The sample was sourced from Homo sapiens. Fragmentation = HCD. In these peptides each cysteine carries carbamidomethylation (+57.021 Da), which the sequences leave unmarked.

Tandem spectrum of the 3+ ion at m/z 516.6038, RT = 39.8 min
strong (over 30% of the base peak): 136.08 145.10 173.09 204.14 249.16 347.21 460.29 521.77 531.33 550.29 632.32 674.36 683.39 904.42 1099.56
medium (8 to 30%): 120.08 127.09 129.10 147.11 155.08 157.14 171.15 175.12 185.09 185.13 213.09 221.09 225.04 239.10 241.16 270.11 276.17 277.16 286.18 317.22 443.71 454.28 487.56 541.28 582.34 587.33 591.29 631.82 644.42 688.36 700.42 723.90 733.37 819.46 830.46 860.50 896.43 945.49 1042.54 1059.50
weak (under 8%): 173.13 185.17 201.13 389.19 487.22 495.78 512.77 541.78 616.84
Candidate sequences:
* TALYGPDFTQHLGK 0.99
Modifications: none
Formula: C71H106N18O21
Error: +7.5 ppm
Bond coverage: 12 of 13
Protein match: Tumor necrosis factor alpha-induced protein 8-like protein 2 (TNFAIP8L2, Q6P589)
Protein's organism: Homo sapiens
Residues whose order the peaks leave open: T1-A2
Fragment assignments: [(120.08, "imm(F)"), (129.10, "y1-H2O"), (136.08, "imm(Y)"), (145.10, "a2"), (147.11, "y1"), (155.08, "b2-H2O"), (157.14, "int AL-CO"), (173.09, "b2"), (185.09, "int PD-CO"), (185.13, "int AL"), (204.14, "y2"), (213.09, "int PD"), (249.16, "int LY-CO"), (270.11, "int GPD"), (277.16, "int LY"), (286.18, "b3"), (317.22, "y3"), (454.28, "y4"), (512.77, "y9-H2O^2"), (521.77, "y9^2"), (541.28, "y10-H2O^2"), (541.78, "y10-NH3^2"), (550.29, "y10^2"), (582.34, "y5"), (631.82, "y11^2"), (632.32, "y11^2 isotope"), (683.39, "y6"), (688.36, "y12^2"), (830.46, "y7"), (945.49, "y8"), (1042.54, "y9"), (1099.56, "y10")]